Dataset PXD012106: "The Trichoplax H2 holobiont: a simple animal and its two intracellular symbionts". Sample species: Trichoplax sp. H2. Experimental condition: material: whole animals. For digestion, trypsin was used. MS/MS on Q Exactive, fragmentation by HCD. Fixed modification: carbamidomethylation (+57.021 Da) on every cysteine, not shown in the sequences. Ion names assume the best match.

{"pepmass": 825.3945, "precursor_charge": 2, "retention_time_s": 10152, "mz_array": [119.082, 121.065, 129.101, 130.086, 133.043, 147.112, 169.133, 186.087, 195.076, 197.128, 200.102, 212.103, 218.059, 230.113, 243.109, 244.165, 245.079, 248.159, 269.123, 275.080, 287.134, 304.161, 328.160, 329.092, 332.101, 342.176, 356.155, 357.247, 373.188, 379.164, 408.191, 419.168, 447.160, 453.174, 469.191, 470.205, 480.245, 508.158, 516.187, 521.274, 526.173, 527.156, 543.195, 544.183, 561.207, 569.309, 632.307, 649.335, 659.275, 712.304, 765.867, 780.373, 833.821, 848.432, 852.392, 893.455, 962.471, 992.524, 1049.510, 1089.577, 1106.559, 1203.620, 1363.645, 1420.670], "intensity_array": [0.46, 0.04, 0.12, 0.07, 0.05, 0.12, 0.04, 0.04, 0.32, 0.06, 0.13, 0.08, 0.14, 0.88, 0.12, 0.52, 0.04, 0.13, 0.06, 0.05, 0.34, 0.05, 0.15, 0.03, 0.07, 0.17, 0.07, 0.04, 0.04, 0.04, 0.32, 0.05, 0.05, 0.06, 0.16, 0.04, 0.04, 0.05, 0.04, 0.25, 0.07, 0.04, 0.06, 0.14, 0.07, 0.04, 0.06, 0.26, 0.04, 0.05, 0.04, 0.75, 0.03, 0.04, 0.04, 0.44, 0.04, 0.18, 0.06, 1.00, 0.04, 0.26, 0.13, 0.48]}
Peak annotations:
147.112 → y1+
248.159 → y2+
408.191 → y3+
521.274 → y4+
649.335 → y5+
780.373 → y6+
893.455 → y7+
992.524 → y8+
1089.577 → y9+
1203.620 → y10+
1363.645 → y11+
1420.670 → y12+
230.113 → b2+
287.134 → b3+
447.160 → b4+
561.207 → b5+
129.101 → y1-H2O+
130.086 → y1-NH3+
632.307 → y5-NH3+
765.867 → y13-H2O++
212.103 → b2-H2O+
269.123 → b3-H2O+
543.195 → b5-H2O+
544.183 → b5-NH3+
419.168 → a4+
169.133 → PV-CO internal
186.087 → QG internal
197.128 → PV internal
218.059 → GC internal
275.080 → CN internal
332.101 → GCN internal
373.188 → IMQ internal
569.309 → PVIMQ internal
133.043 → immonium C(cam)
Hits:
#1 TQGCNPVIMQLCTK - 99%
PTMs: only the fixed ones; Molecular formula: C67H116N20O22S3; Precursor mass error: +0.6 ppm; Explained intensity: 70%; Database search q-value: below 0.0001; Precursor neutral mass: 1648.774 Da; Stretches of unproven order: T1-Q2